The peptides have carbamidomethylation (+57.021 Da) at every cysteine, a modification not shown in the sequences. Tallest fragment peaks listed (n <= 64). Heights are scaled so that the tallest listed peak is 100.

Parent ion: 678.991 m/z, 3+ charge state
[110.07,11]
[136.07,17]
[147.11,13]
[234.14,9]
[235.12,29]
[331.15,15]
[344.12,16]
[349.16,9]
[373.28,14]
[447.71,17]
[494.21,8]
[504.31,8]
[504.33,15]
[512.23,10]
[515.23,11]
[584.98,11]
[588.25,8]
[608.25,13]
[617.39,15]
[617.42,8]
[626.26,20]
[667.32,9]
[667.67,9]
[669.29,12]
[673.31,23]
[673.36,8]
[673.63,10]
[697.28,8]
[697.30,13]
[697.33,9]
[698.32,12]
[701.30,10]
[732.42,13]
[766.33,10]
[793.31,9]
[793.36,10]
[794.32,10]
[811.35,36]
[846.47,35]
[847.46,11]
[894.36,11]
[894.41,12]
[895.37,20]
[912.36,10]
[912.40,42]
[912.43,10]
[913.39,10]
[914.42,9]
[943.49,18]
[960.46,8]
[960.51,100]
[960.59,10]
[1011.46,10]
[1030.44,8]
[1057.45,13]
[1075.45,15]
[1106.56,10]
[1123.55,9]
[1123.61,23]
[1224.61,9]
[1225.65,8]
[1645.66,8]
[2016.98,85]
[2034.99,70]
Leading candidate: HPNYNANTYNNDIMLIK, probability 0.99
Modifications: none; Elemental formula: C89H135N25O28S; Monoisotopic mass: 2033.9629 Da; Share of listed intensity explained: 54%; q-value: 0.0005; Source protein: trypsin (Prss3b, Q9CPN9); Protein's organism: Mus musculus; Neutral mass: 2033.951 Da; Stretches of unproven order: H1-P2
Peak identities:
m/z 110.07: imm. H
m/z 136.07: imm. Y
m/z 147.11: y1
m/z 235.12: b2
m/z 331.15: b3-H2O
m/z 344.12: int. NND
m/z 349.16: b3
m/z 373.28: y3
m/z 494.21: b4-H2O
m/z 504.31: y4
m/z 512.23: b4
m/z 608.25: b5-H2O
m/z 617.39: y5
m/z 626.26: b5
m/z 673.31: prec-NH3(3+)
m/z 697.30: b6
m/z 732.42: y6
m/z 766.33: b13(2+)
m/z 794.32: b7-NH3
m/z 811.35: b7
m/z 846.47: y7
m/z 895.37: b8-NH3
m/z 912.40: b8
m/z 943.49: y8-NH3
m/z 960.51: y8
m/z 1057.45: b9-H2O
m/z 1075.45: b9
m/z 1106.56: y9-NH3
m/z 1224.61: y10
m/z 1645.66: b14-NH3

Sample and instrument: This one is from Mus musculus. Mouse urinary proteins analysed by semiquantitative LC-MS/MS on a TripleTOF 5600. The proteins had been digested by trypsin. Spectra from TripleTOF 5600.